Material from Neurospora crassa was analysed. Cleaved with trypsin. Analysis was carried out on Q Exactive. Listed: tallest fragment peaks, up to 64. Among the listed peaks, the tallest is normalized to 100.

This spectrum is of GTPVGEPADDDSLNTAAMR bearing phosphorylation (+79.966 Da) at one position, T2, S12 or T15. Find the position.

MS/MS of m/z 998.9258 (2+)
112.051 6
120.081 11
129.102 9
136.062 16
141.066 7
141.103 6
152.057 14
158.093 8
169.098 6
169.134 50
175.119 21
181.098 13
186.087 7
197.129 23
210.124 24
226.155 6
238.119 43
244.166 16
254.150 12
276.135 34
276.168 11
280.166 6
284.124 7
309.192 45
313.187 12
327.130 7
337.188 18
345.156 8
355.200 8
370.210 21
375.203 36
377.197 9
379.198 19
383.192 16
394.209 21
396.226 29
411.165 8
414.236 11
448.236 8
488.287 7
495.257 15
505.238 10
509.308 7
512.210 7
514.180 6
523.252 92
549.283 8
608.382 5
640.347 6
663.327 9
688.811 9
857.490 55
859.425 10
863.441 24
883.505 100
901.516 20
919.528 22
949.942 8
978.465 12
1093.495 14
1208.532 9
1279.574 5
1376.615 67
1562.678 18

Fits T2, not S12: y8+ at 863.441, y13+ at 1376.615 and y15+ at 1562.678. Modification at T2 explains y8+ at 863.441, y13+ at 1376.615 and y15+ at 1562.678; modification at T15 does not. With the modification at T2, the peptide reads GT(+79.97)PVGEPADDDSLNTAAMR.

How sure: 90%
Matched peaks: 175.119: y1+, 377.197: y3+, 448.236: y4+, 549.283: y5+, 663.327: y6+, 863.441: y8+, 978.465: y9+, 1093.495: y10+, 1208.532: y11+, 1279.574: y12+, 1376.615: y13+, 688.811: y13++, 1562.678: y15+, 158.093: y1-NH3+, 141.066: b2-H3PO4+, 238.119: b3-H3PO4+, 337.188: b4-H3PO4+, 394.209: b5-H3PO4+, 523.252: b6-H3PO4+, 949.942: precursor-H3PO4++, 254.150: int(PVG), 284.124: int(GEP), 383.192: int(PVGE), 514.180: int(PADDD)